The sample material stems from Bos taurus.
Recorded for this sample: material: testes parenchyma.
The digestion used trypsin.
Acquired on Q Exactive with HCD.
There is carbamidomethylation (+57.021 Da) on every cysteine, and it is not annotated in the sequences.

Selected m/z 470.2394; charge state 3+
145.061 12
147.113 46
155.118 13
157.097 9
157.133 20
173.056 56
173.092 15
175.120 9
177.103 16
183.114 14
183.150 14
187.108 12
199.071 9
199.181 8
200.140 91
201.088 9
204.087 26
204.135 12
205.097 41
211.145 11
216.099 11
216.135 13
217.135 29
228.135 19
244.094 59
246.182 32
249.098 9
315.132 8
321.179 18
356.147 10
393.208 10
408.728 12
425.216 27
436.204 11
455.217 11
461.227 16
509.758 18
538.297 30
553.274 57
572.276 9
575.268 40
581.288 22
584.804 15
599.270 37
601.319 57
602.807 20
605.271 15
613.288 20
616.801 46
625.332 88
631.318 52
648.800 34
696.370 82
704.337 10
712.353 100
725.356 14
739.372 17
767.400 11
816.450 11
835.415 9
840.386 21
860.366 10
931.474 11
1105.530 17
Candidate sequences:
1. FGVSSDSKPEEVK (0.90)
PTMs: none
Theoretical neutral mass: 1407.6882 Da
Error: +5.8 ppm
Share of listed intensity explained: 25%
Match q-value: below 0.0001
From protein: Nuclear pore complex protein Nup153 (NUP153, A0A3Q1MAS6)
Taxon: Bos taurus
Ions assigned: y1+ at 147.11, y2+ at 246.18, y5+ at 601.32, y7+ at 816.45, y7++ at 408.73, y8+ at 931.47, y9++ at 509.76, y10+ at 1105.53, y10++ at 553.27, y11++ at 602.81, y12++ at 631.32, b2+ at 205.10, a2+ at 177.10, int PEE at 356.15, int PEEV at 455.22